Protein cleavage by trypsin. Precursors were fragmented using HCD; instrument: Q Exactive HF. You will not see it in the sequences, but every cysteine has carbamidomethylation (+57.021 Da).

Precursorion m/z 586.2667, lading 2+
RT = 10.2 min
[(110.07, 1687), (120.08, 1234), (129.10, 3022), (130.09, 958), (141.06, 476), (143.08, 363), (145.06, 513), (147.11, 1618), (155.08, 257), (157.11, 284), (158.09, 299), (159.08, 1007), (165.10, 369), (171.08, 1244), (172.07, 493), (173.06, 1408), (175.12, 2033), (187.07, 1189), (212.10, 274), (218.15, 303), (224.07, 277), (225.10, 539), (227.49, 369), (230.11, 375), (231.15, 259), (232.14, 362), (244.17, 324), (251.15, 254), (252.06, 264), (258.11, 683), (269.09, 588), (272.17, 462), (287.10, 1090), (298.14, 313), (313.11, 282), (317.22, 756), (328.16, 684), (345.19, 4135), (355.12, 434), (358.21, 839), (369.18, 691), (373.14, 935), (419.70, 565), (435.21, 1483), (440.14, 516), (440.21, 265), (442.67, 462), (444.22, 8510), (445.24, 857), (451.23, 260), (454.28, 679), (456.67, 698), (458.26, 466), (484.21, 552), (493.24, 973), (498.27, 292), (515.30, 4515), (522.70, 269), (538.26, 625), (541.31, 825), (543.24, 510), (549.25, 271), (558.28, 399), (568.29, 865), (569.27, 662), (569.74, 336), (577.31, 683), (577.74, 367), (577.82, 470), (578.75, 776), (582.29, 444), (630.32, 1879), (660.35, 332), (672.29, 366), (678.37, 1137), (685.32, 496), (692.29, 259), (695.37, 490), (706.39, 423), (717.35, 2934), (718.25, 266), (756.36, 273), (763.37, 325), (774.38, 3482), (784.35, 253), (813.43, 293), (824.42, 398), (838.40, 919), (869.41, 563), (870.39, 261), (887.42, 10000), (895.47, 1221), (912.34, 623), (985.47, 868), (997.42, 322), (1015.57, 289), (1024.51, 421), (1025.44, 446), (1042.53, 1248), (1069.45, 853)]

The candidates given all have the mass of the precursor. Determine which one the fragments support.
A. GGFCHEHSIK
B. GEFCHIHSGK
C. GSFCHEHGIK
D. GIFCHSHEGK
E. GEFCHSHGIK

Selected: E, GEFCHSHGIK. For the b and y ions, the match counts are 4 for A, 9 for B, 8 for C, 2 for D and 13 for E.

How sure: confident
Labelled peaks: 110.07 = immonium H | 120.08 = immonium F | 129.10 = y1-H2O | 130.09 = y1-NH3 | 147.11 = y1 | 159.08 = a2 | 187.07 = b2 | 317.22 = y3 | 419.70 = y7(2+) | 454.28 = y4 | 456.67 = b8(2+) | 493.24 = y8(2+) | 541.31 = y5 | 549.25 = y9-NH3(2+) | 660.35 = y6-H2O | 678.37 = y6 | 838.40 = y7 | 912.34 = b8 | 985.47 = y8 | 1025.44 = b9